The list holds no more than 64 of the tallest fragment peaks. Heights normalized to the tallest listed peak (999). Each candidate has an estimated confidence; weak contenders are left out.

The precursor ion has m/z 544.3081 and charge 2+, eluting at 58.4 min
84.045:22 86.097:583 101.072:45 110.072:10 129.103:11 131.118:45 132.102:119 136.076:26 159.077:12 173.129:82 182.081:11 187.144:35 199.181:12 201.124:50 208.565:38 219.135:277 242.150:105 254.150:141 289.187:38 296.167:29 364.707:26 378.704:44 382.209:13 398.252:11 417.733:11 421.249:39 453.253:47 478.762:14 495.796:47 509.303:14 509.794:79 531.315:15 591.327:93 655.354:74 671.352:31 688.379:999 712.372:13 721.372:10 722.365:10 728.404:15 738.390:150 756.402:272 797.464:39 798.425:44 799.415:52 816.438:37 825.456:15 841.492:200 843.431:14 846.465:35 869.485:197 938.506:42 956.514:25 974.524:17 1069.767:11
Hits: {"IQRQETISL": "99%"}
Modifications: none | Chemical formula: C46H82N14O16 | Error: -1.5 ppm | Matched intensity: 52% | Backbone bonds with an ion: 7 of 8 | Source protein: Interferon-induced GTP-binding protein Mx1 (MX1, P20591) | Protein's organism: Homo sapiens | Precursor neutral mass: 1086.602 Da | Residues whose order the peaks leave open: Q4-E5
Annotated peaks: y1 = 132.102, y2 = 219.135, y7 = 846.465, y8 = 974.524, b2 = 242.150, b3 = 398.252, b5 = 655.354, b6 = 756.402, b6(2+) = 378.704, b7 = 869.485, b8 = 956.514, b8(2+) = 478.762, y2-18 = 201.124, b6-18 = 738.390, b8-18 = 938.506, a6 = 728.404, a7 = 841.492, Imm-E-18 = 84.045, Imm-L/I = 86.097, Imm-Q = 101.072

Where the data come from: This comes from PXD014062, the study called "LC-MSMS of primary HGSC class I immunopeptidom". The sample originates from Homo sapiens. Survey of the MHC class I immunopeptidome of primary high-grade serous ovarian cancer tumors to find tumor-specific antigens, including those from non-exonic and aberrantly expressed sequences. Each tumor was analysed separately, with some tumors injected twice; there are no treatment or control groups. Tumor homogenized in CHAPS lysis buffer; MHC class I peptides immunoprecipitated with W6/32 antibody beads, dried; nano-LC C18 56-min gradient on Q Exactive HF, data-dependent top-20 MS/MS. The sample: material: ovarian tumor tissue; clinical group: high-grade serous ovarian carcinoma; extract: MHC class I immunoprecipitated peptides (W6/32). Measurement was carried out with no protease digestion. Spectrometer: Q Exactive HF.